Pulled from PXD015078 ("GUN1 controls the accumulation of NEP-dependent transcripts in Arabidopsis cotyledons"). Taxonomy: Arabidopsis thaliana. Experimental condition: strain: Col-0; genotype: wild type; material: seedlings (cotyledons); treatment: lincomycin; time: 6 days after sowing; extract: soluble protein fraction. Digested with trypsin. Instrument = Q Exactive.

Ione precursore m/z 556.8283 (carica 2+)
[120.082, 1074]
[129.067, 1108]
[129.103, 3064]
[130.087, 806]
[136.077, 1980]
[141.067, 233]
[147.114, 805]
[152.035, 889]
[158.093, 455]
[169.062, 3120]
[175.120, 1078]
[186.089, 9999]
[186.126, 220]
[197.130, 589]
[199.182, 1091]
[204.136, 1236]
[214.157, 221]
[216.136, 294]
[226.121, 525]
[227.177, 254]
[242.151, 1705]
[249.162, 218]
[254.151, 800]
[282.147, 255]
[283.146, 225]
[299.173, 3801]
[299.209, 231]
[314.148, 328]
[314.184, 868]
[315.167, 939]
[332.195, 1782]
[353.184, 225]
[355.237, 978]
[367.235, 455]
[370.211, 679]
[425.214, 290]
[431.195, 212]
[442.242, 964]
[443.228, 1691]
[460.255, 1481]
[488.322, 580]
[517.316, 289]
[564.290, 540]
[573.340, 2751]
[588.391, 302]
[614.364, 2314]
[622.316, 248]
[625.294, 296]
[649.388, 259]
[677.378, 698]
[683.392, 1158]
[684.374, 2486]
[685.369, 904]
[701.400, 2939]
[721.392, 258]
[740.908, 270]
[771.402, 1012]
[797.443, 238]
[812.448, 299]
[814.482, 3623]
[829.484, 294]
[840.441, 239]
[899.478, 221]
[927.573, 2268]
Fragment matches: {"y1-H2O": 129.103, "y1-NH3": 130.087, "y1": 147.114, "a2": 158.093, "b2-NH3": 169.062, "b2": 186.089, "y2-H2O": 186.126, "internal-LL-CO": 199.182, "y2": 204.136, "internal-QL-CO": 214.157, "internal-LL": 227.177, "internal-QL": 242.151, "b3-NH3": 282.147, "b3": 299.173, "internal-QQG": 314.148, "y3-H2O": 314.184, "y3-NH3": 315.167, "y3": 332.195, "internal-QLL": 355.237, "internal-QIQ": 370.211, "y4-H2O": 442.242, "y4-NH3": 443.228, "y4": 460.255, "y5": 573.340, "y6-NH3": 684.374, "y6": 701.400, "y7": 814.482, "y8": 927.573}
Candidate: GQLLQIQQGK (99%)
Protein match: Phenylalanine--tRNA ligase alpha subunit, cytoplasmic (At4g39280, Q9T034); Location: 131-140; Organism: Arabidopsis thaliana